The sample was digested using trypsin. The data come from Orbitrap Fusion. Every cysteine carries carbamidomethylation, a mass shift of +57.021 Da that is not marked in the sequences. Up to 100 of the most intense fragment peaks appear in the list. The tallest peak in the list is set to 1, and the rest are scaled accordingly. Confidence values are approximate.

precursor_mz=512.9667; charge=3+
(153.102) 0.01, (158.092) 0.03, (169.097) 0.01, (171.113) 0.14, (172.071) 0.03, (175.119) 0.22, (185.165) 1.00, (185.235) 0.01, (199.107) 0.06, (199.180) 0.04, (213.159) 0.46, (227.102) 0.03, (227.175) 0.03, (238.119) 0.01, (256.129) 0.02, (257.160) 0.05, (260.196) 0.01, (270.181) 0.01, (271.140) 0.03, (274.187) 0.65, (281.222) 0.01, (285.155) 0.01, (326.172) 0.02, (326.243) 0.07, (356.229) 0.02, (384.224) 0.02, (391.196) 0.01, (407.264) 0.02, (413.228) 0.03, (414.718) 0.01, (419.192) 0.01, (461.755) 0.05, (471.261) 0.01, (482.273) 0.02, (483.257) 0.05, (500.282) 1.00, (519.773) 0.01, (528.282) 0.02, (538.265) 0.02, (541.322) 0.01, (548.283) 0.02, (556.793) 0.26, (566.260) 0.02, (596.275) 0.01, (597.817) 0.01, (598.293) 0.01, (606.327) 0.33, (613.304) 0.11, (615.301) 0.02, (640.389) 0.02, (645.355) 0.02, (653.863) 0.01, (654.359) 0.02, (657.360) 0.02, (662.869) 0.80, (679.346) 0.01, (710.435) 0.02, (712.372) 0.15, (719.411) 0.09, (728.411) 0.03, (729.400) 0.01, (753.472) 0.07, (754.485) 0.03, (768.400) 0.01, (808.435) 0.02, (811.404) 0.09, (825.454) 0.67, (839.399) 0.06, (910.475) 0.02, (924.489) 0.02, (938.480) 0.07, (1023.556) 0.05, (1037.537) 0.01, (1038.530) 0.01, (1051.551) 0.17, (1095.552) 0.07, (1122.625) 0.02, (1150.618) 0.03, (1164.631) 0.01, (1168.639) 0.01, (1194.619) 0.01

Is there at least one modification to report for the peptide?
The answer is no.

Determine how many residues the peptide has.
The peptide has 14 residues.

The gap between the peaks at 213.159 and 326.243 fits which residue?
Gap of 113.084 observed, consistent with residue mass 113.084 for leucine or isoleucine (L/I).

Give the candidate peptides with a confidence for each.
VILVGNLGRDPEVR
Probability correct: 99%

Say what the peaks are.
y1-NH3+ 158.092
LG internal 171.113
GN internal 172.071
y1+ 175.119
a2+ 185.165
PE-CO internal 199.107
IL-CO internal 199.180
b2+ 213.159
PE internal 227.102
IL internal 227.175
y2-NH3+ 257.160
LVG internal 270.181
VGN internal 271.140
y2+ 274.187
GNL internal 285.155
PEV internal 326.172
b3+ 326.243
LVGN internal 384.224
y7++ 414.718
y8++ 471.261
y4-H2O+ 482.273
y4-NH3+ 483.257
y4+ 500.282
y9-NH3++ 519.773
y9++ 528.282
y10-NH3++ 548.283
y10++ 556.793
y11-NH3++ 597.817
y11++ 606.327
y12-H2O++ 653.863
y12-NH3++ 654.359
y12++ 662.869
y13++ 719.411
y7-NH3+ 811.404
y8-NH3+ 924.489
y9-H2O+ 1037.537
y9-NH3+ 1038.530
y10-NH3+ 1095.552
y11-NH3+ 1194.619

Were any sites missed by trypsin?
1 missed: after R9.

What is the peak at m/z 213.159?
It is b2+ at m/z 213.159: the first 2 residues (VI), charge 1+.

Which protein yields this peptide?
Single-stranded DNA-binding protein (ssb, Q5LSX7, Ruegeria pomeroyi), residues 8 to 21.